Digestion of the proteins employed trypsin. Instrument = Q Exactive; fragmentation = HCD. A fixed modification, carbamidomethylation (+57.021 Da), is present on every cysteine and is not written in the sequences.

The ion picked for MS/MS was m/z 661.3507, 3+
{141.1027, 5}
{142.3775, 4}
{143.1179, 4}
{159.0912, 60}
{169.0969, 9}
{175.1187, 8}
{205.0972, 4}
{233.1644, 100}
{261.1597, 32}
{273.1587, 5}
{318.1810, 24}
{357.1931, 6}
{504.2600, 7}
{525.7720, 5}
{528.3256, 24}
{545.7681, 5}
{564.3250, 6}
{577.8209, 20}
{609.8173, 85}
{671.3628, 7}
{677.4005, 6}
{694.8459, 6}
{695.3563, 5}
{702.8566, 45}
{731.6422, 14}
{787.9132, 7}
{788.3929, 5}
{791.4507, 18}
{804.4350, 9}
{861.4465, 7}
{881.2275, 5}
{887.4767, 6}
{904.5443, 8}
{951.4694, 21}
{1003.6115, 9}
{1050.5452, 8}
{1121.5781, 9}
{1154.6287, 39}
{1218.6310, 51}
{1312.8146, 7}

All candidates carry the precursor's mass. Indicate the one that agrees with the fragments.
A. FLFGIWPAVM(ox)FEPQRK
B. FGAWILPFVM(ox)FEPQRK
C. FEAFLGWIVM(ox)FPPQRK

It's A: FLFGIWPAVM(ox)FEPQRK.

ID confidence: 99%
Assignments: 141.10 = int(PA-CO) | 159.09 = immonium W | 169.10 = int(PA) | 205.10 = int(FG) | 233.16 = a2 | 261.16 = b2 | 318.18 = int(LFG) | 357.19 = int(GIW) | 504.26 = int(FGIW) | 525.77 = y8++ | 528.33 = y4 | 577.82 = y10-CH4SO++ | 609.82 = y10++ | 702.86 = y11++ | 787.91 = y13++ | 804.44 = y6 | 861.45 = y14++ | 887.48 = y7-CH4SO | 951.47 = y7 | 1050.55 = y8 | 1121.58 = y9 | 1154.63 = y10-CH4SO | 1218.63 = y10